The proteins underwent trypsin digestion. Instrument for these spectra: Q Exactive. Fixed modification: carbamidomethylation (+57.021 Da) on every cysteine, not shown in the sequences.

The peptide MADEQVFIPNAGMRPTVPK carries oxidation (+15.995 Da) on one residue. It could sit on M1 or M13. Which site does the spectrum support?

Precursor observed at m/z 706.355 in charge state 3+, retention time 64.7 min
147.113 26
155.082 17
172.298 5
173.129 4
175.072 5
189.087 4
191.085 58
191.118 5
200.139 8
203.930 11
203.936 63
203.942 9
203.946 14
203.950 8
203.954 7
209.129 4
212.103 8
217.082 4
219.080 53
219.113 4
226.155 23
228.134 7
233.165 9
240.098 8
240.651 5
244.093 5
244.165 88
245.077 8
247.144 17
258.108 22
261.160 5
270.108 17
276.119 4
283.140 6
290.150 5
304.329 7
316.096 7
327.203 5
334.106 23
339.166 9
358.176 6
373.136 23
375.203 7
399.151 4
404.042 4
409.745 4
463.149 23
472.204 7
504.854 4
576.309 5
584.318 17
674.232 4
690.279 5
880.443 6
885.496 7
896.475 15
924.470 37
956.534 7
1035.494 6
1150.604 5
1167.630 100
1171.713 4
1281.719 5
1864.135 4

M(ox)ADEQVFIPNAGMRPTVPK, modified at M1. Evidence: b2 at 219.080, b4 at 463.149 and y11 at 1167.630. Fits M1. Does not fit M13.

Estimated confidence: 99%
Peak identities: 147.113 = y1; 155.082 = b2-CH4SO; 191.085 = a2; 200.139 = internal QV-CO; 212.103 = internal PN; 217.082 = internal DE-CO; 219.080 = b2; 226.155 = y2-H2O; 228.134 = internal QV; 233.165 = internal FI-CO; 240.098 = internal EQ-H2O; 244.165 = y2; 245.077 = internal DE; 247.144 = internal VF; 258.108 = internal EQ; 261.160 = internal FI; 270.108 = b3-CH4SO; 283.140 = internal PNA; 316.096 = b3-H2O; 334.106 = b3; 373.136 = internal DEQ; 375.203 = internal QVF; 399.151 = b4-CH4SO; 463.149 = b4; 472.204 = internal DEQV; 584.318 = y11(2+); 690.279 = b6; 885.496 = y8; 956.534 = y9; 1150.604 = y11-NH3; 1167.630 = y11